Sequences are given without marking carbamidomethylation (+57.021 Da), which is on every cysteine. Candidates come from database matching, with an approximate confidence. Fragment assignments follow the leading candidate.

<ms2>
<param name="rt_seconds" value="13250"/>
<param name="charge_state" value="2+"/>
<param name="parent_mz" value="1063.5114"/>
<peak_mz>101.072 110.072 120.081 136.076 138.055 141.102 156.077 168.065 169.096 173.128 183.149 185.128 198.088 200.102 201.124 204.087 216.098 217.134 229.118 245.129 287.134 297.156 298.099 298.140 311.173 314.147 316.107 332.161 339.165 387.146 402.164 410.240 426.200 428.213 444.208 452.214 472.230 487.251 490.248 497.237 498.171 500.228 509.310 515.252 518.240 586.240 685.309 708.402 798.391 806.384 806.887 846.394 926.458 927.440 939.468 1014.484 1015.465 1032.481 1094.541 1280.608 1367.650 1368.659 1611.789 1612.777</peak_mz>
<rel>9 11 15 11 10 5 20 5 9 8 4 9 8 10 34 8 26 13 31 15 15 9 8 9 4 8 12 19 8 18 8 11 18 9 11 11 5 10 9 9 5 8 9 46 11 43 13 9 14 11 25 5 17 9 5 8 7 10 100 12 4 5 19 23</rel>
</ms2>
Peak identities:
101.072	Imm-Q
110.072	Imm-H
120.081	Imm-F
141.102	internal AP-CO
156.077	y1
169.096	internal AP
185.128	internal AL
198.088	internal SQ-H2O
200.102	internal QA
201.124	a2
216.098	internal SQ
217.134	internal PF-CO
229.118	b2
245.129	internal PF
287.134	internal SQA
297.156	internal QAP
298.099	y2-H2O
298.140	b3-H2O
314.147	internal PFS-H2O
316.107	y2
332.161	internal PFS
387.146	y3
410.240	internal PAGAL
426.200	b4-H2O
444.208	b4
487.251	a5
497.237	b5-H2O
498.171	y4-NH3
509.310	internal PAGALV
515.252	b5
518.240	internal PFSW
586.240	y5
685.309	y6
798.391	y7
806.384	y15^2
846.394	b8
926.458	y9
1032.481	b9
1094.541	y11
1280.608	y12
1367.650	y13
1368.659	y13+i
Rank 1: DLSQAPFSWPAGALVAQACH, probability 99%
Chemical formula: C95H140N26O28S; Theoretical neutral mass: 2125.0051 Da; Precursor error: +1.5 ppm; Intensity explained: 76%; Bond coverage: 13 of 19; Protein match: Putative peptidyl-tRNA hydrolase PTRHD1 (PTRHD1, Q6GMV3); Species: Homo sapiens

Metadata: The sample derives from Homo sapiens. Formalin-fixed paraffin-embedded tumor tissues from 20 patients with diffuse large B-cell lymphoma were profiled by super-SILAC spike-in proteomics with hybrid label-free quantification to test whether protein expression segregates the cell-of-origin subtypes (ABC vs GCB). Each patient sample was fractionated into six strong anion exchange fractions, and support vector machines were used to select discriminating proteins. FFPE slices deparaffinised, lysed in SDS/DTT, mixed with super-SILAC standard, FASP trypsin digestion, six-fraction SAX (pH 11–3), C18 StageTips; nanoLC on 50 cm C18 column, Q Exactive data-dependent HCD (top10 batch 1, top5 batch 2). Recorded for this sample: material: formalin-fixed paraffin-embedded tumor tissue; clinical group: diffuse large B-cell lymphoma; mixed: patient tumor and super-SILAC cell line standard; extract: tryptic peptides, strong anion exchange fractionation. MS2 fragmentation method: HCD.